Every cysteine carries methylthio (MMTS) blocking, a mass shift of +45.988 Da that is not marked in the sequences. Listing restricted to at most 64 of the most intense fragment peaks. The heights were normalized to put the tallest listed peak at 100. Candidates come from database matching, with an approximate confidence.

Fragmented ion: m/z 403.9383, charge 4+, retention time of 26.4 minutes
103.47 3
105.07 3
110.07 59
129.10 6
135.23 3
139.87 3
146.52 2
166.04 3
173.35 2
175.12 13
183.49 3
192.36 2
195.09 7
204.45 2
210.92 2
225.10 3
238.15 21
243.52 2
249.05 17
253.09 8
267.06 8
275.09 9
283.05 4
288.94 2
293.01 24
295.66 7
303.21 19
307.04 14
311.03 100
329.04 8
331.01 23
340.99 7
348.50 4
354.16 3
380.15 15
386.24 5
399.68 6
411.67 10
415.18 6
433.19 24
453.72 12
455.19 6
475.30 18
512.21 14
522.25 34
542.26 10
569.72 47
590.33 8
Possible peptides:
  HGTHHHDSNDATKR: 0.99
PTMs: none; Formula: C64H97N27O23; Share of listed intensity explained: 56%; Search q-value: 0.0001; Neutral mass: 1611.724 Da; Residues the ladder does not order: H1-G2, T3-H4, A11-T12
Peak labels: [(110.07, "imm(H)"), (175.12, "y1"), (195.09, "b2"), (225.10, "int HD-CO"), (238.15, "y4++"), (253.09, "int HD"), (303.21, "y2"), (348.50, "y9+++"), (354.16, "b6++"), (380.15, "b10+++"), (386.24, "y3-H2O"), (399.68, "prec-NH3++++"), (411.67, "b7++"), (415.18, "b4-H2O"), (433.19, "b4"), (453.72, "y8++"), (455.19, "b8++"), (475.30, "y4"), (512.21, "b9++"), (522.25, "y9++"), (569.72, "b10++"), (590.33, "y5")]

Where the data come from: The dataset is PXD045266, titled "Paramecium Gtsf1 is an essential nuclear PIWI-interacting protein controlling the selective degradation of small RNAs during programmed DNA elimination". The sample was obtained from Paramecium triaurelia. Sample conditions: strain: 51; material: whole cells; time: about 1.5 h before onset of autogamy; extract: anti-FLAG immunoprecipitation. The digestion used trypsin. Measurements were performed with LTQ Orbitrap Elite as the instrument.